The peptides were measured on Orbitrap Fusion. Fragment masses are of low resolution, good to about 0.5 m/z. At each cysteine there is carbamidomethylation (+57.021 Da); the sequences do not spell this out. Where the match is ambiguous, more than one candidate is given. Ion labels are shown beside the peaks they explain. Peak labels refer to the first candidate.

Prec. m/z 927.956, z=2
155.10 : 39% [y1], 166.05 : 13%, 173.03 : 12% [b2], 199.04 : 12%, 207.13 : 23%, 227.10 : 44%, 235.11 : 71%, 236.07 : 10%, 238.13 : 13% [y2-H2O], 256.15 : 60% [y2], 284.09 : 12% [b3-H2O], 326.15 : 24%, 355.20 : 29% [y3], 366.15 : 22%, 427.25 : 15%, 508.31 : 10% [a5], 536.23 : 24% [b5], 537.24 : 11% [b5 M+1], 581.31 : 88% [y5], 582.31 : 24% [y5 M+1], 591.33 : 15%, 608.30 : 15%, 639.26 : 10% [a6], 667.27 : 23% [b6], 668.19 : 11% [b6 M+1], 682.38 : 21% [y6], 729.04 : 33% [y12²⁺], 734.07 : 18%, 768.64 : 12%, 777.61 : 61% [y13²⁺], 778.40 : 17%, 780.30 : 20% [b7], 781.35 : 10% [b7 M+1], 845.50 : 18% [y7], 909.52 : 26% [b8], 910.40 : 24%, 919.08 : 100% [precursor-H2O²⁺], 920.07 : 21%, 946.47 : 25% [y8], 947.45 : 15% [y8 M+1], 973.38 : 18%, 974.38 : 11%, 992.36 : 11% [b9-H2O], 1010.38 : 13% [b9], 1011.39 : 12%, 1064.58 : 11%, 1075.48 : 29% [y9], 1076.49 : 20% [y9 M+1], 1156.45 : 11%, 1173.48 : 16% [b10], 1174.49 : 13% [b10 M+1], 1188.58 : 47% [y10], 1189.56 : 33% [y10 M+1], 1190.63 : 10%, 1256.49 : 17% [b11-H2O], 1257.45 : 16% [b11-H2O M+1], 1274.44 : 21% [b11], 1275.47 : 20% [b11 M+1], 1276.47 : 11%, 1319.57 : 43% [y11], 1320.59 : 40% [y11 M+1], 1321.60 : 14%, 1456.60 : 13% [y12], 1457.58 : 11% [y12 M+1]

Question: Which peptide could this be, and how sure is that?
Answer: ATEPHMLETYTPEVTK(+8), probability 99%